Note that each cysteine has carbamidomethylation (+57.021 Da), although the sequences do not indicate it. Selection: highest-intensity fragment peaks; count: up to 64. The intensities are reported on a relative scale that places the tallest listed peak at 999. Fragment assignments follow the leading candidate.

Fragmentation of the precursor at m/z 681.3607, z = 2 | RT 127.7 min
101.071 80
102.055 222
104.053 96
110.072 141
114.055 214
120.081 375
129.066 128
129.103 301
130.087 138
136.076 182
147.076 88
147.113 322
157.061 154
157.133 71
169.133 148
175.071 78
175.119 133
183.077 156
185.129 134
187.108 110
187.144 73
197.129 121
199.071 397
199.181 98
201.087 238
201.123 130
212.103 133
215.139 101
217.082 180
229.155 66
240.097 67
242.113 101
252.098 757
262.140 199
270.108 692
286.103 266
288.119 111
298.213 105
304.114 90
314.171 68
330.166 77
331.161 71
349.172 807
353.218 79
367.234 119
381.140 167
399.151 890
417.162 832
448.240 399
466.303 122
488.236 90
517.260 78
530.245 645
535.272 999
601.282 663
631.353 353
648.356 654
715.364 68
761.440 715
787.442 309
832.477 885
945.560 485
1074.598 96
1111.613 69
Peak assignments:
147.113 → y1
262.140 → y2
349.172 → y3
448.240 → y4
535.272 → y5
648.356 → y6
761.440 → y7
832.477 → y8
945.560 → y9
1074.598 → y10
114.055 → b1
201.087 → b2
288.119 → b3
417.162 → b4
530.245 → b5
601.282 → b6
129.103 → y1-H2O
130.087 → y1-NH3
331.161 → y3-H2O
517.260 → y5-H2O
183.077 → b2-H2O
270.108 → b3-H2O
399.151 → b4-H2O
147.076 → int(SS-CO)
157.061 → int(SS-H2O)
157.133 → int(LA-CO)
175.071 → int(SS)
185.129 → int(LA)
187.108 → int(SV)
199.071 → int(SE-H2O)
201.123 → int(LS)
217.082 → int(SE)
286.103 → int(SSE-H2O)
298.213 → int(LAL)
304.114 → int(SSE)
314.171 → int(ELA)
330.166 → int(SEL)
102.055 → immonium E
First choice: [+42.0106]-ASSELALLSVSDK - 99%
PTMs: acetylation on the N-terminus
Calculated mass: 1360.7086 Da
Precursor error: -1.3 ppm
Share of listed intensity explained: 75%
Backbone bonds with an ion: 12 of 12
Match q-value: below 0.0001
Protein's organism: Dicentrarchus labrax
Observed mass: 1360.707 Da
Order not shown by the fragments: none

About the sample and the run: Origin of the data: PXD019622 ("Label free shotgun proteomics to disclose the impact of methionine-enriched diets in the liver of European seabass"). This sample is of Dicentrarchus labrax origin. Sample details: material: liver; time: 85 days of feeding. Enzyme used for proteolysis: trypsin. Instrument used: Q Exactive.